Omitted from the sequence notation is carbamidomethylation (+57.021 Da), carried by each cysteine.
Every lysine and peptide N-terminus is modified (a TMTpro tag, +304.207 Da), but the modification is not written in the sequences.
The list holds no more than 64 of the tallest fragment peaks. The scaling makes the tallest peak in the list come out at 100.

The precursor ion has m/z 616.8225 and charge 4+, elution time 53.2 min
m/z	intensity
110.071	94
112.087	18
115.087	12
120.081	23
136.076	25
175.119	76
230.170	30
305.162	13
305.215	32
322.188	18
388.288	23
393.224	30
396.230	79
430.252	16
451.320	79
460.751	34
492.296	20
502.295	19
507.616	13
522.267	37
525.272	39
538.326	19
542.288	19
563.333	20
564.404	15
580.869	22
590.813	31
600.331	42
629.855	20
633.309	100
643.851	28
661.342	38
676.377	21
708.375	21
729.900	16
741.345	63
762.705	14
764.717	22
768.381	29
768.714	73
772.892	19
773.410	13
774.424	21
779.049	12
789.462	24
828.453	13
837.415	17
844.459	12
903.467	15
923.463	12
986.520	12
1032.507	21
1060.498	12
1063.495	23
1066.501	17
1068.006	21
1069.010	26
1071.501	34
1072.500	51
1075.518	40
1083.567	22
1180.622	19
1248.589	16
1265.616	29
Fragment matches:
m/z 175.119: y1
m/z 322.188: y2
m/z 393.224: y3
m/z 522.267: y4
m/z 396.230: y6++
m/z 460.751: y7++
m/z 525.272: y8++
m/z 1265.616: y10
m/z 633.309: y10++
m/z 741.345: y12++
m/z 492.296: b3++
m/z 600.331: b5++
m/z 643.851: b6++
m/z 708.375: b7++
m/z 772.892: b8++
m/z 837.415: b9++
m/z 305.162: y2-NH3
m/z 661.342: y5-NH3
m/z 774.424: y6-NH3
m/z 903.467: y7-NH3
m/z 1032.507: y8-NH3
m/z 1248.589: y10-NH3
m/z 112.087: imm R-NH3
m/z 120.081: imm F
m/z 305.215: tag ion
Top candidate: MKDTDSEEEIREAFR
Assignment confidence: 0.99
Chemical formula: C92[13C]14H172N24[15N]4O36S; Bond coverage: 10 of 14; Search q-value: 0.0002; From protein: Calmodulin-1 (CALM1, P0DP23); Neutral mass: 2463.261 Da

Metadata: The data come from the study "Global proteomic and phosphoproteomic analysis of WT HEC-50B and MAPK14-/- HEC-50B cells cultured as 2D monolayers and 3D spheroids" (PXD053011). The sample was taken from Homo sapiens. Sample conditions: strain: HEC-50B; material: cells; time: 12 days culture; extract: phosphopeptides (Fe-NTA enrichment); mixed conditions: wild type and MAPK14 knockout, 2D monolayer and 3D spheroid; fraction: 1. Digested with trypsin. Fragmentation was carried out by HCD, with Orbitrap Exploris 480 as the instrument.